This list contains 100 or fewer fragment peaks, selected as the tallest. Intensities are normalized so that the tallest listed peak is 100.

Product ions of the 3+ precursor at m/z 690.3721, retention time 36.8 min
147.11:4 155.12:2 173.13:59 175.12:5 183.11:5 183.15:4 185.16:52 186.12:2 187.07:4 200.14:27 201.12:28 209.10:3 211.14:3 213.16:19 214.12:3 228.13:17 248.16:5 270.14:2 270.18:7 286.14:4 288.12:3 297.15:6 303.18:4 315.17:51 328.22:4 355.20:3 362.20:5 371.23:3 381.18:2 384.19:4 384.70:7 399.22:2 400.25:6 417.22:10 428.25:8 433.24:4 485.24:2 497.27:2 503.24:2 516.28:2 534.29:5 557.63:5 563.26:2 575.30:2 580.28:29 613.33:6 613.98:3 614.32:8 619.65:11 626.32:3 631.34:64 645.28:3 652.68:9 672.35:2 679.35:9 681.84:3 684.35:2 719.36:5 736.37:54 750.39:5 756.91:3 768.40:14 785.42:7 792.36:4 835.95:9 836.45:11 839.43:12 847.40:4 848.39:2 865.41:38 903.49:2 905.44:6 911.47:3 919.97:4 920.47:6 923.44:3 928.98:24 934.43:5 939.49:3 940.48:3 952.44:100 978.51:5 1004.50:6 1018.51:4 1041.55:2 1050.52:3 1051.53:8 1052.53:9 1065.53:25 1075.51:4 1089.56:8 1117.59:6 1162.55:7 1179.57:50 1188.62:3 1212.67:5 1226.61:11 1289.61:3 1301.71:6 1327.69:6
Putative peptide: IVGETGGKDFILAHPTANTK
Match probability: 99%
Mods: none | Molecular formula: C92H149N25O29 | Precursor error: -0.4 ppm | Explained intensity: 34% | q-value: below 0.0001 | Measured neutral mass: 2068.094 Da | Stretches of unproven order: none
Peak assignments: 631.34 = y6 | 185.16 = a2 | 928.98 = y18^2 | 213.16 = b2 | 768.40 = y7 | 839.43 = y8 | 836.45 = y16^2 iso1 | 619.65 = y18^3 | 652.68 = y19^3 | 835.95 = y16^2 | 614.32 = b7 | 384.70 = y7^2 | 270.18 = b3 | 785.42 = y15^2 | 613.33 = y6-18 | 1301.71 = b13 | 1327.69 = y12 | 1004.50 = b10 | 1117.59 = b11 | 920.47 = y18-18^2 iso1 | 750.39 = y7-18 | 534.29 = y5 | 362.20 = y3 | 1212.67 = y11 | 978.51 = y19^2 | 248.16 = y2 | 147.11 = y1 | 384.19 = internal PTAN | 919.97 = y18-18^2 | 433.24 = y4 | 756.91 = y14^2 | 911.47 = b18^2 | 371.23 = a4 | 288.12 = internal GET | 399.22 = b4 | 516.28 = y5-18 | 485.24 = internal PTANT | 270.14 = internal PTA
Likely also present: TVNLSEGVYNQR [z=2] - 175.12 = y1 | 201.12 = b2 | 303.18 = y2 | 315.17 = b3 | 417.22 = y3 | 428.25 = b4 | 580.28 = y4 | 679.35 = y5 | 736.37 = y6 | 865.41 = y7 | 952.44 = y8 | 1065.53 = y9 | 1179.57 = y10

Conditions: Taxonomy: Maribacter sp. MAR_2009_72. Digestion enzyme: trypsin. MS instrument: Q Exactive HF | fragmentation: HCD.